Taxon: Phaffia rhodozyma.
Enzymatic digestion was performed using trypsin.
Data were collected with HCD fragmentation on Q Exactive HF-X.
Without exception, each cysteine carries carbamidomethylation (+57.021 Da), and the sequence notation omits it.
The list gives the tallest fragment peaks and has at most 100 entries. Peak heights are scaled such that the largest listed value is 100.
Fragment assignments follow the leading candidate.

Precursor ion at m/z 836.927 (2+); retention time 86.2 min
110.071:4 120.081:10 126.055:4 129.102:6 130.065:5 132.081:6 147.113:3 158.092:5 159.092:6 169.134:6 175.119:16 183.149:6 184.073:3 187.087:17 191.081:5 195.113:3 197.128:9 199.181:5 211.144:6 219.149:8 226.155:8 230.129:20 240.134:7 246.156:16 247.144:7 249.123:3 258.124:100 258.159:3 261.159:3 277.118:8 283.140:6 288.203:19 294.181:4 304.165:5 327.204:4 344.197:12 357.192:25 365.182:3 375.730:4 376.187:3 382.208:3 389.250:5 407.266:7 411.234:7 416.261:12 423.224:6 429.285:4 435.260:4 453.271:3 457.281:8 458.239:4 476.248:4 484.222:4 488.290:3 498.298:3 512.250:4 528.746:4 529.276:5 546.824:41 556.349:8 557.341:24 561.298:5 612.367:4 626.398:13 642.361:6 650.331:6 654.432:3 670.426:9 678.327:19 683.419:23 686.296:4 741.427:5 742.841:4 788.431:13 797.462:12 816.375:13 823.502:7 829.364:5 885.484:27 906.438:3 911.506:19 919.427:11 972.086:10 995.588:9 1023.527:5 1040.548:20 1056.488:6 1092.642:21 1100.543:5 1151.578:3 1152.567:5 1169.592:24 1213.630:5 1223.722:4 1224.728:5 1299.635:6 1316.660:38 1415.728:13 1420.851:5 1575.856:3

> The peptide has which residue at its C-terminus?
Arginine, symbol R.

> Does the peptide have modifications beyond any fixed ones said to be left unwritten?
Negative.

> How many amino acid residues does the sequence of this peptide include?
Length: 14 residues.

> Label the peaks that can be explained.
y1	175.119
y2	288.203
y3	416.261
y5	626.398
y6	683.419
y7	797.462
y8	911.506
y9	1040.548
y10	1169.592
y11	1316.660
y12	1415.728
b2	258.124
b3	357.192
y1-NH3	158.092
y9-NH3	1023.527
y10-H2O	1151.578
y10-NH3	1152.567
y11-NH3	1299.635
a2	230.129
int PL-CO	183.149
int PL	211.144
int VF-CO	219.149
int VF	247.144
int FE-CO	249.123
int FE	277.118
int VFE	376.187
int NGPL	382.208
imm F	120.081
imm W	159.092

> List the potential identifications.
1) AWVFEENNGPLQLR (0.99)

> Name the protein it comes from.
alcohol dehydrogenase (ADH, A0A1C9UKX6), residues 73 to 86; number of other genes with the same peptide: 1.